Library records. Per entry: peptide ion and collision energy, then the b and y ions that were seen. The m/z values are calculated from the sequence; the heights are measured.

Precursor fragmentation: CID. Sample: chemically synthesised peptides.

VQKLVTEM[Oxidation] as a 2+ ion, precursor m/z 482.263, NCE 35
[166.05:16.7] (y1)
[228.13:44.4] (b2)
[295.10:11.1] (y2)
[356.23:11.1] (b3)
[396.14:72.2] (y3)
[399.74:11.1] (b7^2)
[432.73:22.2] (y7^2)
[469.31:22.2] (b4)
[495.21:22.2] (y4)
[568.38:83.3] (b5)
[608.30:38.9] (y5)
[669.43:11.1] (b6)
[736.39:100.0] (y6)
[798.47:22.2] (b7)
[864.45:5.6] (y7)

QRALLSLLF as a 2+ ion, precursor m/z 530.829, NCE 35
[166.09:9.0] (y1)
[279.17:28.0] (y2)
[285.17:2.0] (b2)
[356.20:4.0] (b3)
[392.25:39.0] (y3)
[448.29:100.0] (b8^2)
[469.29:10.0] (b4)
[479.29:7.0] (y4)
[582.37:13.0] (b5)
[592.37:3.0] (y5)
[669.40:7.0] (b6)
[705.45:3.0] (y6)
[776.49:2.0] (y7)
[782.49:61.0] (b7)
[895.57:16.0] (b8)
[932.59:1.0] (y8)

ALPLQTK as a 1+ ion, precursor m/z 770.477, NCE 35
[282.18:1.0] (b3)
[376.22:4.0] (y3)
[395.27:2.0] (b4)
[489.30:2.0] (y4)
[523.32:3.0] (b5)
[586.36:100.0] (y5)
[624.37:6.0] (b6)
[699.44:1.0] (y6)

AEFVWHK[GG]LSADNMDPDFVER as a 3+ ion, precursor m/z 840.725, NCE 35
[304.16:3.0] (y2)
[348.16:8.0] (b3)
[381.69:5.0] (y6^2)
[385.68:1.0] (b6^2)
[403.23:4.0] (y3)
[439.21:2.0] (y7^2)
[447.22:5.0] (b4)
[506.75:2.0] (b7^2)
[550.30:13.0] (y4)
[561.75:3.0] (y9^2)
[563.30:5.0] (b8^2)
[606.81:8.0] (b9^2)
[619.26:1.0] (y10^2)
[633.30:8.0] (b5)
[642.33:4.0] (b10^2)
[654.78:2.0] (y11^2)
[665.33:4.0] (y5)
[698.30:5.0] (y12^2)
[699.84:8.0] (b11^2)
[754.84:3.0] (y13^2)
[756.87:9.0] (b12^2)
[762.38:100.0] (y6)
[770.36:6.0] (b6)
[822.39:45.0] (b13^2)
[875.91:6.0] (y14^2)
[877.41:57.0] (y7)
[879.90:30.0] (b14^2)
[928.43:2.0] (b15^2)
[944.44:10.0] (y15^2)
[985.94:2.0] (b16^2)
[1008.45:16.0] (y8)
[1012.50:5.0] (b7)
[1037.48:16.0] (y16^2)
[1059.47:4.0] (b17^2)
[1087.01:8.0] (y17^2)
[1109.01:2.0] (b18^2)
[1122.49:12.0] (y9)
[1125.58:11.0] (b8)
[1160.54:1.0] (y18^2)
[1173.53:4.0] (b19^2)
[1212.62:4.0] (b9)
[1237.52:8.0] (y10)
[1283.65:3.0] (b10)
[1308.55:5.0] (y11)
[1395.58:4.0] (y12)
[1398.68:3.0] (b11)

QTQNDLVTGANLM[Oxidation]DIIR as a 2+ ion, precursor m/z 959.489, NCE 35
[288.20:1.0] (y2)
[358.17:1.0] (b3)
[401.29:3.0] (y3)
[516.31:7.0] (y4)
[587.24:3.0] (b5)
[663.35:10.0] (y5)
[666.37:4.0] (y12^2)
[700.33:3.0] (b6)
[776.43:9.0] (y6)
[799.39:11.0] (b7)
[844.94:3.0] (y15^2)
[890.48:34.0] (y7)
[895.46:3.0] (y16^2)
[900.44:6.0] (b8)
[1018.53:44.0] (y9)
[1028.50:7.0] (b10)
[1119.58:100.0] (y10)
[1142.54:2.0] (b11)
[1218.65:31.0] (y11)
[1255.63:2.0] (b12)
[1331.74:15.0] (y12)
[1402.66:2.0] (b13)
[1446.76:3.0] (y13)
[1560.81:4.0] (y14)
[1630.77:2.0] (b15)
[1743.86:4.0] (b16)

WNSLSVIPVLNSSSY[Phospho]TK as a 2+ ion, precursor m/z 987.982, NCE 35
[301.13:2.0] (b2)
[388.16:1.0] (b3)
[501.25:2.0] (b4)
[578.22:2.0] (y4)
[588.28:1.0] (b5)
[665.25:1.0] (y5)
[687.35:5.0] (b6)
[737.86:4.0] (y13^2)
[752.29:4.0] (y6)
[800.43:8.0] (b7)
[837.92:3.0] (y15^2)
[866.33:6.0] (y7)
[894.94:2.0] (y16^2)
[897.48:2.0] (b8)
[979.41:24.0] (y8)
[1109.64:3.0] (b10)
[1175.53:100.0] (y10)
[1223.68:1.0] (b11)
[1288.62:26.0] (y11)
[1387.69:5.0] (y12)
[1474.72:9.0] (y13)
[1484.77:1.0] (b14)
[1587.80:1.0] (y14)
[1674.83:2.0] (y15)
[1828.85:1.0] (b16)

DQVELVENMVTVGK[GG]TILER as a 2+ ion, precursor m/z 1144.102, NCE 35
[417.25:5.0] (y3)
[472.20:3.0] (b4)
[530.33:4.0] (y4)
[585.29:5.0] (b5)
[631.38:13.0] (y5)
[680.88:1.0] (y11^2)
[684.36:7.0] (b6)
[737.91:1.0] (y12^2)
[802.43:1.0] (y13^2)
[813.40:5.0] (b7)
[851.96:2.0] (y14^2)
[873.52:10.0] (y6)
[908.50:5.0] (y15^2)
[927.44:3.0] (b8)
[930.54:100.0] (y7)
[973.02:3.0] (y16^2)
[1022.56:2.0] (y17^2)
[1029.61:17.0] (y8)
[1058.48:19.0] (b9)
[1086.59:8.0] (y18^2)
[1130.65:30.0] (y9)
[1157.55:9.0] (b10)
[1229.72:17.0] (y10)
[1258.60:4.0] (b11)
[1357.67:5.0] (b12)
[1360.76:9.0] (y11)
[1414.69:1.0] (b13)
[1474.80:13.0] (y12)
[1603.85:20.0] (y13)
[1656.83:1.0] (b14)
[1702.92:8.0] (y14)
[1816.00:2.0] (y15)

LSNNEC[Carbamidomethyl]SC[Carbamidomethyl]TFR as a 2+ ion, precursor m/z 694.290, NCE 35
[315.17:3.2] (b3)
[322.19:17.5] (y2)
[423.24:30.2] (y3)
[429.21:7.9] (b4)
[480.19:1.6] (y7^2)
[537.21:7.9] (y8^2)
[558.25:28.6] (b5)
[583.27:34.9] (y4)
[594.23:54.0] (y9^2)
[637.75:39.7] (y10^2)
[670.30:57.1] (y5)
[718.28:7.9] (b6)
[805.31:3.2] (b7)
[830.33:100.0] (y6)
[959.37:38.1] (y7)
[965.35:3.2] (b8)
[1066.39:3.2] (b9)
[1073.41:27.0] (y8)
[1187.46:9.5] (y9)
[1213.46:4.8] (b10)
[1274.49:1.6] (y10)

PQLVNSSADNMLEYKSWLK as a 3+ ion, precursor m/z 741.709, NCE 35
[226.12:6.0] (b2)
[260.20:2.0] (y2)
[331.21:1.0] (y5^2)
[339.20:13.0] (b3)
[412.74:2.0] (y6^2)
[438.27:6.0] (b4)
[446.28:2.0] (y3)
[477.26:3.0] (y7^2)
[533.31:10.0] (y4)
[552.31:4.0] (b5)
[599.32:2.0] (y9^2)
[639.35:4.0] (b6)
[656.34:16.0] (y10^2)
[661.40:10.0] (y5)
[713.86:27.0] (y11^2)
[726.38:4.0] (b7)
[749.37:3.0] (y12^2)
[792.89:6.0] (y13^2)
[797.42:2.0] (b8)
[824.47:12.0] (y6)
[836.41:14.0] (y14^2)
[845.91:4.0] (b15^2)
[893.43:32.0] (y15^2)
[912.44:5.0] (b9)
[942.96:48.0] (y16^2)
[953.51:20.0] (y7)
[982.46:7.0] (b17^2)
[999.50:100.0] (y17^2)
[1026.49:14.0] (b10)
[1039.01:4.0] (b18^2)
[1063.53:7.0] (y18^2)
[1066.59:9.0] (y8)
[1157.53:4.0] (b11)
[1197.63:2.0] (y9)
[1311.68:3.0] (y10)
[1399.65:2.0] (b13)
[1426.70:1.0] (y11)

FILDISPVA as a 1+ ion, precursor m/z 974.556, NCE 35
[286.18:10.0] (y3)
[373.21:26.0] (y4)
[374.24:3.0] (b3)
[486.29:5.0] (y5)
[489.27:23.0] (b4)
[601.32:5.0] (y6)
[602.35:29.0] (b5)
[689.39:100.0] (b6)
[714.40:20.0] (y7)
[786.44:9.0] (b7)
[827.49:2.0] (y8)
[885.51:79.0] (b8)

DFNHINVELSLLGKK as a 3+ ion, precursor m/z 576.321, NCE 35
[223.16:1.0] (y4^2)
[257.61:2.0] (b4^2)
[263.10:7.1] (b2)
[275.21:2.0] (y2)
[279.70:3.1] (y5^2)
[314.15:8.2] (b5^2)
[323.22:14.3] (y6^2)
[332.23:29.6] (y3)
[371.17:20.4] (b6^2)
[377.15:5.1] (b3)
[379.76:33.7] (y7^2)
[420.70:13.3] (b7^2)
[444.28:14.3] (y8^2)
[445.31:68.4] (y4)
[485.22:23.5] (b8^2)
[493.82:14.3] (y9^2)
[514.20:22.4] (b4)
[541.77:46.9] (b9^2)
[550.84:33.7] (y10^2)
[558.40:100.0] (y5)
[585.28:10.2] (b10^2)
[607.38:34.7] (y11^2)
[627.29:19.4] (b5)
[641.82:7.1] (b11^2)
[645.43:99.0] (y6)
[675.91:65.3] (y12^2)
[698.37:6.1] (b12^2)
[726.88:6.1] (b13^2)
[732.93:100.0] (y13^2)
[741.33:46.9] (b6)
[758.51:90.8] (y7)
[790.93:6.1] (b14^2)
[806.46:4.1] (y14^2)
[840.40:35.7] (b7)
[887.56:24.5] (y8)
[969.44:41.8] (b8)
[986.62:4.1] (y9)
[1082.53:6.1] (b9)
[1100.67:2.0] (y10)
[1169.56:2.0] (b10)
[1282.64:1.0] (b11)
[1395.73:1.0] (b12)
[1452.75:1.0] (b13)

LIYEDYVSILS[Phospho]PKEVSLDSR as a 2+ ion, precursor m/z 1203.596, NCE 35
[377.18:1.0] (y3)
[490.26:3.0] (y4)
[577.29:22.0] (y5)
[634.31:5.0] (b5)
[655.82:2.0] (y11^2)
[676.36:14.0] (y6)
[712.36:1.0] (y12^2)
[755.88:3.0] (y13^2)
[797.37:15.0] (b6)
[801.40:3.0] (b13^2)
[805.41:18.0] (y7)
[865.92:5.0] (b14^2)
[886.95:17.0] (y15^2)
[896.44:17.0] (b7)
[915.45:4.0] (b15^2)
[933.50:11.0] (y8)
[944.46:6.0] (y16^2)
[983.47:8.0] (b8)
[1008.98:7.0] (y17^2)
[1015.51:14.0] (b17^2)
[1030.55:100.0] (y9)
[1073.02:16.0] (b18^2)
[1090.51:10.0] (y18^2)
[1096.56:20.0] (b9)
[1116.54:5.0] (b19^2)
[1209.64:3.0] (b10)
[1310.64:25.0] (y11)
[1376.64:2.0] (b11)
[1423.72:6.0] (y12)
[1510.75:25.0] (y13)
[1609.82:8.0] (y14)
[1730.83:2.0] (b14)
[1772.88:4.0] (y15)
[1829.90:7.0] (b15)

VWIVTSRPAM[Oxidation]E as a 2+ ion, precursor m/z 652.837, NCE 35
[286.15:29.0] (b2)
[295.10:6.0] (y2)
[399.24:28.0] (b3)
[463.19:85.0] (y4)
[470.27:6.0] (b8^2)
[498.31:16.0] (b4)
[505.79:2.0] (b9^2)
[510.26:4.0] (y9^2)
[579.31:20.0] (b10^2)
[599.36:9.0] (b5)
[603.30:3.0] (y10^2)
[619.29:16.0] (y5)
[686.39:6.0] (b6)
[706.32:32.0] (y6)
[807.37:52.0] (y7)
[842.49:100.0] (b7)
[906.43:46.0] (y8)
[1010.58:6.0] (b9)
[1019.52:39.0] (y9)
[1157.61:2.0] (b10)